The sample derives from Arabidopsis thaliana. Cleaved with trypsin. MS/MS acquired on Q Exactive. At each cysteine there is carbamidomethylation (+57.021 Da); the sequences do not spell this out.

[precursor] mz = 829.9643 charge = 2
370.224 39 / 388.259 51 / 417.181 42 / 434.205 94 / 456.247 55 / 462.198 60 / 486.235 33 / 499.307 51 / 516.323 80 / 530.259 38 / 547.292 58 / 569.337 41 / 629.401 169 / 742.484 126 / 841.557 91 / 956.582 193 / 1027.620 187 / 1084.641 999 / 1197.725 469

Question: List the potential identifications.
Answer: AEGGFLGADVILQQLK, confident

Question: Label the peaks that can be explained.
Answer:
388.26  y3
434.21  a5
462.20  b5
516.32  y4
629.40  y5
742.48  y6
841.56  y7
956.58  y8
1027.62  y9
1084.64  y10
1197.73  y11

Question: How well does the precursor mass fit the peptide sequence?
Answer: The computed m/z is 829.9592; the error is therefore +6.1 ppm.

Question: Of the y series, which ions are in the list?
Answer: y3, y4, y5, y6, y7, y8, y9, y10 and y11.

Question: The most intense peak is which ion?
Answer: The ion at m/z 1084.641 is y10, corresponding to the last 10 residues (GADVILQQLK), charge 1+.